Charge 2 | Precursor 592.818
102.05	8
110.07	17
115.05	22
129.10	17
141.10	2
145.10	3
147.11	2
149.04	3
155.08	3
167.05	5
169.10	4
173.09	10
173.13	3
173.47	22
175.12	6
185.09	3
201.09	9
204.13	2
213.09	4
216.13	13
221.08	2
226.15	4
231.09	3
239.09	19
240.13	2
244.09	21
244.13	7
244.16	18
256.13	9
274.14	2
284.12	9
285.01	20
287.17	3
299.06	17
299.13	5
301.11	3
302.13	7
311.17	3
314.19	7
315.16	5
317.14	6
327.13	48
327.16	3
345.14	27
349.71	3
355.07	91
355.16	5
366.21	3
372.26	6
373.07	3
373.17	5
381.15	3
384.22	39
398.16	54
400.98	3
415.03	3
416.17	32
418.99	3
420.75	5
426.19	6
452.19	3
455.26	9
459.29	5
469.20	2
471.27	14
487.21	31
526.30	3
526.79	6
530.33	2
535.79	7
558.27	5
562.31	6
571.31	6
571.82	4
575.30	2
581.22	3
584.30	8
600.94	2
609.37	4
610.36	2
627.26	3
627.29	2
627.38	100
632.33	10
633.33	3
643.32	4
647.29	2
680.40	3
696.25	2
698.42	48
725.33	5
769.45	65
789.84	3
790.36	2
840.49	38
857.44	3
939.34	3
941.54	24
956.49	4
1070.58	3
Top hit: (+43.01)-AETAAAPASKPK
ID confidence: strong, 90%
Also possible: n/a
PTMs: carbamylation on the N-terminus
Intensity explained: 69%
Precursor neutral mass: 1183.621 Da
Order taken from the database: none
Peak assignments: 627.38 (y6); 769.45 (y8); 398.16 (b4-H2O); 327.13 (b3-H2O); 698.42 (y7); 384.22 (PASK internal); 840.49 (y9); 416.17 (b4); 487.21 (b5); 345.14 (b3); 941.54 (y10); 115.05 (b1); 244.09 (b2); 244.16 (y2); 129.10 (y1-H2O); 471.27 (y10++); 216.13 (SK internal); 173.09 (TA internal); 284.12 (ETA-H2O internal); 256.13 (PAS internal); 584.30 (parent-NH3++); 102.05 (immonium E); 244.13 (TAA internal); 314.19 (y6++); 535.79 (y11++); 302.13 (ETA internal); 372.26 (y3); 317.14 (a3); 526.79 (y11-H2O++); 459.29 (y4); 420.75 (y9++); 373.17 (ETAA internal); 315.16 (TAAA internal); 169.10 (AP internal); 609.37 (y6-H2O); 226.15 (y2-H2O); 213.09 (ET-H2O internal); 327.16 (APAS internal); 145.10 (TA-CO internal); 311.17 (AAAP internal); 231.09 (ET internal); 1070.58 (y11); 287.17 (ASK internal); 349.71 (y7++); 155.08 (TA-H2O internal); 680.40 (y7-H2O); 147.11 (y1); 469.20 (b5-H2O); 240.13 (AAP internal); 530.33 (y5); 141.10 (AP-CO internal)

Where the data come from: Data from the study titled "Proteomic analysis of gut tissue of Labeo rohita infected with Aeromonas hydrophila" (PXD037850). Derived from Labeo rohita. Sample details: material: intestine tissue; treatment: vehicle (PBS injection); time: 48 hours post infection. The protease here was trypsin. Setup: Orbitrap Fusion, HCD.